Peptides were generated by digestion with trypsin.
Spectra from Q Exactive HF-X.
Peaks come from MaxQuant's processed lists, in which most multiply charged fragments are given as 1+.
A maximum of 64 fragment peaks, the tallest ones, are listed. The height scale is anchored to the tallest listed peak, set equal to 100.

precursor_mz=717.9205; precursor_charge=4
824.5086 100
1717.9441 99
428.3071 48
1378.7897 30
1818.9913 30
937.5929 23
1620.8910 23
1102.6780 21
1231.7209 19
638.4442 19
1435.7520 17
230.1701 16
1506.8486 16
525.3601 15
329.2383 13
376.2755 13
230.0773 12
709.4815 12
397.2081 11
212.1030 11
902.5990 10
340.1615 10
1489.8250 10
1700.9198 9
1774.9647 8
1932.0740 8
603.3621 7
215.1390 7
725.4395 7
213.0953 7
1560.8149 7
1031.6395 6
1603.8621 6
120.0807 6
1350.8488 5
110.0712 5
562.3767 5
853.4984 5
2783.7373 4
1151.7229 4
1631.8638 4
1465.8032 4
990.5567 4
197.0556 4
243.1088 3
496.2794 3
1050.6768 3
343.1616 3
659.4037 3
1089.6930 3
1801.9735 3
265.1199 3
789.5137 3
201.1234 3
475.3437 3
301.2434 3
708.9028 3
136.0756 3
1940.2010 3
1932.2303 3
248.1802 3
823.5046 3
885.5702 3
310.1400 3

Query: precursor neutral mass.
2867.653 Da, i.e. (m/z − 1.00728) × 4.

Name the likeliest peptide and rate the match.
(tmt)-VVPLADIITPNQFEAELLSGRK(tmt)
How sure: 0.99
Alternatives: none close

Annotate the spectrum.
Imm-F at 120.0807; int. LS at 201.1234; int. PN at 212.1030; int. IT at 215.1390; tag ion at 230.1701; int. NQ at 243.1088; a1 at 301.2434; b1 at 329.2383; int. PNQ at 340.1615; y1 at 376.2755; int. PLAD at 397.2081; b2 at 428.3071; b3 at 525.3601; b4 at 638.4442; y4-NH3 at 659.4037; b5 at 709.4815; y5 at 789.5137; b6 at 824.5086; y6-NH3 at 885.5702; y6 at 902.5990; b7 at 937.5929; y7 at 1031.6395; b8 at 1050.6768; y8 at 1102.6780; b9 at 1151.7229; y9 at 1231.7209; y10 at 1378.7897; y11-NH3 at 1489.8250; y11 at 1506.8486; y12-NH3 at 1603.8621; y12 at 1620.8910; y13-NH3 at 1700.9198; y13 at 1717.9441; y14-NH3 at 1801.9735; y14 at 1818.9913; y15 at 1932.0740

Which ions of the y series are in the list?
y1, y5, y6, y7, y8, y9, y10, y11, y12, y13, y14 and y15.